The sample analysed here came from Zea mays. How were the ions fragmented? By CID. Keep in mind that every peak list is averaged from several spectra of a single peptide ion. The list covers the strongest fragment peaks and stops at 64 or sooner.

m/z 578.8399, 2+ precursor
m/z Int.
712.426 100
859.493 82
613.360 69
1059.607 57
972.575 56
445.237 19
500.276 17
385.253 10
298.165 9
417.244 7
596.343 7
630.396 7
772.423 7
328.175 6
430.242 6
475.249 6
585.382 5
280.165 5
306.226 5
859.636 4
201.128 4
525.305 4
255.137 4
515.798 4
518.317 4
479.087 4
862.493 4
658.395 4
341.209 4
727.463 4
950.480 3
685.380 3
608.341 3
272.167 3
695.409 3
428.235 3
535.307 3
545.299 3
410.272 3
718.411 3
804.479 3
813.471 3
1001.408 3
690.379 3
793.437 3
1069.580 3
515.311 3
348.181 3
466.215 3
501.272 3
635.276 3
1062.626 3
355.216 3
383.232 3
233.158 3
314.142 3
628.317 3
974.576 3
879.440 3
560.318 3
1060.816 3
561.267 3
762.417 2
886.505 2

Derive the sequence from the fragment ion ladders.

The precursor sits at m/z 578.8399 with charge 2+, so the neutral mass is 1155.665 Da.

y ladder, starting at 19.018 for water plus a proton, read from the C-terminus:
y2 272.167: +253.149 = maybe P + R; order not shown
y3 385.253: +113.086 = L/I
y4 500.276: +115.023 = D
y5 613.360: +113.084 = L/I
y6 712.426: +99.066 = V
y7 859.493: +147.067 = F
y8 972.575: +113.082 = L/I
y9 1059.607: +87.032 = S
Last y -> MH+ (whole peptide): 97.07 = P

b series read N-terminus first; origin at a proton (1.007):
b? 445.237: +444.230 = a gap that this step does not resolve
b? 772.423: +327.186 = a gap that this step does not resolve
Delta (MH+ - H2O - last b): 366.24 = a gap that this step does not resolve

These singly charged ions give only part of the sequence: PSLFVLDL<gap 253.149>. L is written for L/I.

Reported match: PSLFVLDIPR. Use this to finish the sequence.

PR weighs 253.154, for the gap of 253.149.
The peptide's calculated mass is 1155.665 Da.

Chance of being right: 0.99
Peak assignments:
255.14 → y2-NH3
272.17 → y2
280.17 → b3-H2O
385.25 → y3
417.24 → a4
430.24 → y7(2+)
445.24 → b4
475.25 → FVLD internal
500.28 → y4
501.27 → y4 M+1
596.34 → y5-NH3
613.36 → y5
695.41 → y6-NH3
712.43 → y6
772.42 → b7
859.49 → y7
972.58 → y8
1059.61 → y9